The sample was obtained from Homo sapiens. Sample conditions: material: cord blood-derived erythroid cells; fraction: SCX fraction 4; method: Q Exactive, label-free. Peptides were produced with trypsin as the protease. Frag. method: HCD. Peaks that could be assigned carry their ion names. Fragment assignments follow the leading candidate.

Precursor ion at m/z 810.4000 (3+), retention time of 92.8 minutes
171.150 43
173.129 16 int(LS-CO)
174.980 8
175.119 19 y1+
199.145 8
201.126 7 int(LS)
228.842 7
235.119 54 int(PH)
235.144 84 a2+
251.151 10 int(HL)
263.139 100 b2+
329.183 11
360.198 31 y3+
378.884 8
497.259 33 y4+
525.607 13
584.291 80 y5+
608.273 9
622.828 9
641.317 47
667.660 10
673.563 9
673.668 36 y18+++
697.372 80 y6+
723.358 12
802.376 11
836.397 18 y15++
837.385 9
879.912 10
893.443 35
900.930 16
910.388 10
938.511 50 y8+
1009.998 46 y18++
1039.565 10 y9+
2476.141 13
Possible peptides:
- VYFPHLSAC(+57.02)QDATQLLSHGQR at M+1 | highly likely, 90%
Modified residues: carbamidomethylation on C9
Molecular formula: C106H162N32O32S
Calculated mass: 2427.1754 Da
Share of listed intensity explained: 69%
Backbone bonds with an ion: 10 of 20
Order not fixed by the main ion series: V1-Y2, P4-L6, S7-A12, Q14-L15, G19-Q20